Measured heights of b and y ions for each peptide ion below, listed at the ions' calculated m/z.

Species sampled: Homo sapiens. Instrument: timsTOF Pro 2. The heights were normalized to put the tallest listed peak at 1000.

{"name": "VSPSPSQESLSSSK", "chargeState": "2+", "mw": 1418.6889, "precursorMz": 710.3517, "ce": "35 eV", "moz": [371.1925, 408.2089, 521.2930, 555.2773, 608.3250, 737.3676, 812.3785, 865.4261, 952.4582, 1049.5110, 1233.5957], "I": [620, 747, 366, 352, 310, 620, 141, 1000, 676, 634, 141], "annotation": ["b4", "y4", "y5", "b6", "y6", "y7", "b8", "y8", "y9", "y10", "y12"]}

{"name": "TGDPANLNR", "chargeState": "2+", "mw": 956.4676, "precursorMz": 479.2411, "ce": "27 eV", "moz": [274.1034, 289.1619, 402.2459, 516.2889, 587.3260, 684.3787, 799.4057, 856.4272], "I": [384, 402, 205, 482, 428, 1000, 411, 98], "annotation": ["b3", "y2", "y3", "y4", "y5", "y6", "y7", "y8"]}

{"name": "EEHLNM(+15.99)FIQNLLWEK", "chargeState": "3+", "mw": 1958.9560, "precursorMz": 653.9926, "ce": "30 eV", "moz": [385.6605, 401.7265, 459.1947, 462.2347, 465.7558, 575.3188, 623.2784, 636.7875, 688.4028, 693.3295, 770.3138, 802.4457, 917.3822, 930.5043, 1030.4662], "I": [493, 1000, 594, 710, 464, 594, 391, 609, 145, 362, 159, 638, 290, 304, 493], "annotation": ["b6^2", "y6^2", "b7^2", "y3", "y7^2", "y4", "b5", "b10^2", "y5", "b11^2", "b6", "y6", "b7", "y7", "b8"]}

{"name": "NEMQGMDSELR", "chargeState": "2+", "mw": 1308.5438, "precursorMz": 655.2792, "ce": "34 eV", "moz": [244.0928, 288.2030, 375.1333, 417.2456, 503.1919, 504.2776, 560.2133, 619.3046, 750.3451, 806.2808, 807.3665, 935.4251, 1066.4656], "I": [347, 93, 373, 260, 87, 440, 153, 380, 260, 67, 1000, 373, 160], "annotation": ["b2", "y2", "b3", "y3", "b4", "y4", "b5", "y5", "y6", "b7", "y7", "y8", "y9"]}

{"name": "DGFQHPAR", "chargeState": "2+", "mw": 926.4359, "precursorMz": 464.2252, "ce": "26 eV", "moz": [320.1241, 343.2088, 448.1827, 480.2677, 585.2416, 608.3263, 682.2944, 753.3315, 755.3947, 812.4162], "I": [172, 910, 207, 1000, 116, 513, 86, 108, 47, 164], "annotation": ["b3", "y3", "b4", "y4", "b5", "y5", "b6", "b7", "y6", "y7"]}

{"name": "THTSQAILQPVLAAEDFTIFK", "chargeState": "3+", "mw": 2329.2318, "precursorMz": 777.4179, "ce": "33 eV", "moz": [370.1903, 407.2653, 426.7323, 427.1936, 490.7616, 588.8222, 626.2892, 655.3813, 675.8688, 680.8828, 716.4014, 739.3734, 780.9227, 852.4574, 970.4880, 980.5160, 1041.5251], "I": [522, 239, 896, 358, 1000, 851, 373, 149, 955, 851, 657, 164, 492, 522, 463, 597, 358], "annotation": ["b7^2", "y3", "b8^2", "b4", "b9^2", "b11^2", "b6", "y5", "y12^2", "b13^2", "b14^2", "b7", "b15^2", "b8", "y8", "b9", "y9"]}

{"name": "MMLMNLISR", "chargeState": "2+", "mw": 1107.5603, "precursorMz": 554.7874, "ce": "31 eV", "moz": [262.1510, 263.0883, 375.2350, 376.1723, 488.3191, 602.3621, 621.2557, 733.4025, 734.3398, 846.4866, 977.5271], "I": [488, 566, 481, 357, 504, 651, 78, 1000, 264, 938, 194], "annotation": ["y2", "b2", "y3", "b3", "y4", "y5", "b5", "y6", "b6", "y7", "y8"]}